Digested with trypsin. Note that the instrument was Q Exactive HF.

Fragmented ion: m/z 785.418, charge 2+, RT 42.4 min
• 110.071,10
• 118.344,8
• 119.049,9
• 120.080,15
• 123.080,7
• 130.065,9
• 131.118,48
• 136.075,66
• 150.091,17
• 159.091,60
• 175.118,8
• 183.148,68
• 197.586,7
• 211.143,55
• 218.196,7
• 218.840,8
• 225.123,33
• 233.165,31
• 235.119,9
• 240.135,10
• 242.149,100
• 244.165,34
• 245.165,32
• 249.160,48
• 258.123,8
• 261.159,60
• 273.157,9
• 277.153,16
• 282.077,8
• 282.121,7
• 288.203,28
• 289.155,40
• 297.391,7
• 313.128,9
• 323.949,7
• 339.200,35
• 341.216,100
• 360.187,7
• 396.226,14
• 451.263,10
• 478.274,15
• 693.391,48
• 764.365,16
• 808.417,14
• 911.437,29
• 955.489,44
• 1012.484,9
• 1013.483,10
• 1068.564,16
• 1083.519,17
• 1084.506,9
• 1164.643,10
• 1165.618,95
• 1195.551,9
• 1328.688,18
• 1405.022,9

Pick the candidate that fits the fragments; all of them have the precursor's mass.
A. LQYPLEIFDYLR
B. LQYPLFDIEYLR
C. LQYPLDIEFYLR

B
Matched b and y ions per candidate: 8 for A, 10 for B and 8 for C.

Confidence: confident
Fragment ions: Imm-F (120.080) | Imm-Y (136.075) | y1 (175.118) | b2-NH3 (225.123) | b2 (242.149) | y2 (288.203) | y3 (451.263) | y5 (693.391) | y6 (808.417) | y7 (955.489) | y8 (1068.564) | y9 (1165.618) | y10 (1328.688)